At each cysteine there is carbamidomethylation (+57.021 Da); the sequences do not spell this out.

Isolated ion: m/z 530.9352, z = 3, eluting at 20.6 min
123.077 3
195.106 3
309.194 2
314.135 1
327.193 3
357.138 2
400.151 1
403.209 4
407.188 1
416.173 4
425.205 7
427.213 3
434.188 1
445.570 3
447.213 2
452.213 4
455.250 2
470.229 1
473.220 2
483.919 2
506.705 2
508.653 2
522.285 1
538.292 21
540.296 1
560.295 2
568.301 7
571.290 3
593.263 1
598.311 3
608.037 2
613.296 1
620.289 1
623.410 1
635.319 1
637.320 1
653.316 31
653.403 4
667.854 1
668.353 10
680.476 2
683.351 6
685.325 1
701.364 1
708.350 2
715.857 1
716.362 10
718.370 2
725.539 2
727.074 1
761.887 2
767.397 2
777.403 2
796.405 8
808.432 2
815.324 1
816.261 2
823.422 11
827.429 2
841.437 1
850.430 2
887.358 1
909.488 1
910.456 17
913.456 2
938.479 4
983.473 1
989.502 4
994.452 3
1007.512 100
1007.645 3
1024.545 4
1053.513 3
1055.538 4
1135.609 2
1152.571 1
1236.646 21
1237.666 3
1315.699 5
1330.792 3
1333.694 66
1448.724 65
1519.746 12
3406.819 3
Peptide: AADPTKPSGLDLYSR, probability 0.99
Mods: none | Elemental formula: C69H111N19O24 | Calculated monoisotopic mass: 1589.8049 Da | Cleavages seen: 11 of 14 | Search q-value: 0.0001 | Organism: Periconia digitata | Measured neutral mass: 1589.784 Da | Cleavage: one end was not made by the enzyme | Residues the ladder does not order: G9-L10, Y13-R15
What each peak is: 425.205 -> y3; 538.292 -> y4; 653.316 -> y5; 823.422 -> y7; 910.456 -> y8; 1007.512 -> y9; 1135.609 -> y10; 568.301 -> y10++; 1236.646 -> y11; 1333.694 -> y12; 1448.724 -> y13; 1519.746 -> y14; 938.479 -> b10; 1053.513 -> b11; 635.319 -> y5-H2O; 403.209 -> y7-H2O++; 447.213 -> y8-NH3++; 989.502 -> y9-H2O; 1315.699 -> y12-H2O; 715.857 -> y13-H2O++; 716.362 -> y13-NH3++

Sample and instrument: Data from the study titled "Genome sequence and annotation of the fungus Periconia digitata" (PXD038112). Organism: Periconia digitata. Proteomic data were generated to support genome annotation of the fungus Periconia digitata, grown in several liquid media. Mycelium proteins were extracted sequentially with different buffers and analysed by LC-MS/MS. Recorded for this sample: strain: Y3 (CNCM I-4278); material: mycelium. The protein sample was treated with trypsin for digestion. Measured on timsTOF Pro.